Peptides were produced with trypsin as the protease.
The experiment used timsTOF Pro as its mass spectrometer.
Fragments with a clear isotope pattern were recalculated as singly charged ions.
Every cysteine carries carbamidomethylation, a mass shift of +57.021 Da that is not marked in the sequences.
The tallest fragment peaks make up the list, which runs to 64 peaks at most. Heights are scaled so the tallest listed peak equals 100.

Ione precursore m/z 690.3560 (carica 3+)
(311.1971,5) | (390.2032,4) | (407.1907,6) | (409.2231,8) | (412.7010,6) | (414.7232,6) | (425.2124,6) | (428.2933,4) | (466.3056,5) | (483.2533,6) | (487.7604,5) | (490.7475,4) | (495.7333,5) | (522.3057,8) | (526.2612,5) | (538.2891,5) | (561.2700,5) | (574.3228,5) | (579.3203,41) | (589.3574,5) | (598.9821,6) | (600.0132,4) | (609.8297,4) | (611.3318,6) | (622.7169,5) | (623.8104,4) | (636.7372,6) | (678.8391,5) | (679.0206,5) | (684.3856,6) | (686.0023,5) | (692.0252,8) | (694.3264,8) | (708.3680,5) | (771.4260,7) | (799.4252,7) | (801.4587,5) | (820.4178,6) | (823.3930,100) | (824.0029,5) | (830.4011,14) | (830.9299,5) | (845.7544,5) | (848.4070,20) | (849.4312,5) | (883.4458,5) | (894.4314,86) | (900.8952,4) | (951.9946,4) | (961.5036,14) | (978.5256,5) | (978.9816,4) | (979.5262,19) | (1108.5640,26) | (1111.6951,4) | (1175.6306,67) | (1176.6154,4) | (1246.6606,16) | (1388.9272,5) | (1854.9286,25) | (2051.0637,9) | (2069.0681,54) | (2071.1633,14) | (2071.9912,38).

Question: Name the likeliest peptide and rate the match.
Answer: TIAQDYGVLK[hydroxyisobutyryl]ADEGISFR [good]

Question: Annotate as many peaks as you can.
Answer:
823.3930 y7
894.4314 y8
1175.6306 b10
2069.0681 prec
579.3203 y5
1108.5640 y9
1854.9286 y16
848.4070 b8
1246.6606 b11
830.4011 b8-H2O
961.5036 b9
409.2231 y3
522.3057 y4
611.3318 y10^2
820.4178 a8
708.3680 y6
830.9299 b15^2
883.4458 y15-H2O^2